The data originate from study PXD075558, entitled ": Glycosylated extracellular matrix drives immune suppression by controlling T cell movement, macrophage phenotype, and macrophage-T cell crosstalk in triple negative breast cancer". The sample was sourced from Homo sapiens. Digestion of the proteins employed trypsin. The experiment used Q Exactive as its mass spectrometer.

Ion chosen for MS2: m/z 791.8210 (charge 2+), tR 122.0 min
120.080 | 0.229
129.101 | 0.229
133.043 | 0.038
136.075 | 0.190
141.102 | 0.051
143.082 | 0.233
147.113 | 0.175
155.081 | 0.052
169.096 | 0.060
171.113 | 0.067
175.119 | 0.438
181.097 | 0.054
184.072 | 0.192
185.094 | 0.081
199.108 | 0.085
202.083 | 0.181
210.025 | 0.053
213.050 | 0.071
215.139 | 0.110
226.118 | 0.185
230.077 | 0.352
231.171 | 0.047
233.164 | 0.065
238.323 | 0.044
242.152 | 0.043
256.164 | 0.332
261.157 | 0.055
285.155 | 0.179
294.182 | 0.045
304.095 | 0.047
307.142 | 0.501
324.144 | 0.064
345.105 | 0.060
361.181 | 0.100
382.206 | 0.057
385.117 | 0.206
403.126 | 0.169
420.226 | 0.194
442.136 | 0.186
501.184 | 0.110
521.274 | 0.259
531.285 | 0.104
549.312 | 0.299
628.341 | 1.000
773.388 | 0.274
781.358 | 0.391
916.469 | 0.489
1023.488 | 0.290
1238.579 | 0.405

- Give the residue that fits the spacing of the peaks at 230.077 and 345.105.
  With a residue mass of 115.027, aspartate (D) matches the gap of 115.028.

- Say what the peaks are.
  - 147.11: y1
- 307.14: y2
- 420.23: y3
- 521.27: y4
- 781.36: y6
- 230.08: b2
- 345.11: b3
- 129.10: y1-H2O
- 213.05: b2-NH3
- 202.08: a2
- 133.04: imm C(cam)

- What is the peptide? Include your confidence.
  * NDDDNDIMETLC(cam)K (99%)

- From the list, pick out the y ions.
  y1, y2, y3, y4 and y6.

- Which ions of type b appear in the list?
  b2 and b3.

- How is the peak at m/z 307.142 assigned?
  The peak at m/z 307.142 is assigned to y2, which represents the last 2 residues (CK), charge 1+.